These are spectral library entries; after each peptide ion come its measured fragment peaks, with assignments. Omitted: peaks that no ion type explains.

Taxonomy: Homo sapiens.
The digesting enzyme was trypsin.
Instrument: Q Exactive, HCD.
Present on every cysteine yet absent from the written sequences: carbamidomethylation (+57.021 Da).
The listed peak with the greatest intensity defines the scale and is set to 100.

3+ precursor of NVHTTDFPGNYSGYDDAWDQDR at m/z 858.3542
101.071 15 imm. Q
110.072 21 imm. H
120.081 26 imm. F
136.076 100 imm. Y
159.092 14 imm. W
175.119 18 y1
269.124 20 internal PGN
418.203 18 y3
533.234 13 y4
668.297 13 b6
719.304 14 y5
790.348 18 y6
815.361 24 b7
905.367 17 y7
1020.402 16 y8
1240.475 15 y10
1327.520 13 y11
Confidence: near certain

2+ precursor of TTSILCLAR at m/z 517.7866
173.128 21 internal SI-CO
175.107 41 a2
175.119 20 y1
183.113 5 internal SI-H2O
185.092 23 b2-H2O
185.127 8 internal LA
201.123 9 internal SI
203.102 19 b2
229.131 4 y2-NH3
246.127 6 internal LC-CO
246.155 6 y2
272.123 26 b3-H2O
274.122 12 internal LC
342.213 5 y3-NH3
359.239 12 y3
387.206 6 internal ILC
502.245 5 y4-NH3
615.332 4 y5-NH3
632.353 90 y5
745.436 27 y6
832.469 100 y7
Confidence: near certain